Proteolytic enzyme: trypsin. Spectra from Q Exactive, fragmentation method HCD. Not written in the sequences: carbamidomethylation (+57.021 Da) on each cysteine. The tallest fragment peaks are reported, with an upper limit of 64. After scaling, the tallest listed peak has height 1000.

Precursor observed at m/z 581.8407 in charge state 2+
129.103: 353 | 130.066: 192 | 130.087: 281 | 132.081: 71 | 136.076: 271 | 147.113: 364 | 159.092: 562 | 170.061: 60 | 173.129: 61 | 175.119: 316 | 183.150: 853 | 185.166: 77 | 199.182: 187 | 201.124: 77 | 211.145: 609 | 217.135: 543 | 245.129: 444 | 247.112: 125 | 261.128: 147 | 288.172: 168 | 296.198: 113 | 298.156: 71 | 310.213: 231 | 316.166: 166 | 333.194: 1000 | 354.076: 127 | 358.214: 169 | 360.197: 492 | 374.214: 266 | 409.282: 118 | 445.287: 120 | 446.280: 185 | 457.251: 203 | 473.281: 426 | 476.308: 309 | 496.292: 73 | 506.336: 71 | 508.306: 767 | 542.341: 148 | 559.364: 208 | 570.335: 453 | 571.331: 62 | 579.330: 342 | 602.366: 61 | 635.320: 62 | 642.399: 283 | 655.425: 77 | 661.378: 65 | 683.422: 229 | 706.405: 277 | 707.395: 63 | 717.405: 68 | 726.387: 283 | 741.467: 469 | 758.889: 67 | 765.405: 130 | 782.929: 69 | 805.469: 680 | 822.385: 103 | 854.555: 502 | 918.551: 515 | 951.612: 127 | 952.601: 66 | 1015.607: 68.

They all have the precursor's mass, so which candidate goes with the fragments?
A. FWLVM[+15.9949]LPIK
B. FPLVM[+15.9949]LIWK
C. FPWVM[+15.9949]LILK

(B)
Matches (b and y ions) = 3 for A, 12 for B and 5 for C.

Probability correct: 0.99
Ions assigned: {"y1-18": 129.103, "y1-17": 130.087, "y1": 147.113, "immonium W": 159.092, "a2": 217.135, "b2": 245.129, "internal PLV": 310.213, "y2-17": 316.166, "y2": 333.194, "b3": 358.214, "internal LVM[+15.9949]": 360.197, "internal M[+15.9949]LI": 374.214, "y3": 446.280, "internal PLVM[+15.9949]": 457.251, "internal LVM[+15.9949]L": 473.281, "y8-64^2": 476.308, "y8^2": 508.306, "y4-17": 542.341, "y4": 559.364, "internal PLVM[+15.9949]L": 570.335, "y5-64": 642.399, "internal PLVM[+15.9949]LI": 683.422, "y5": 706.405, "b6": 717.405, "y6-64": 741.467, "y6": 805.469, "y7-64": 854.555, "y7": 918.551, "y8-64": 951.612, "y8": 1015.607}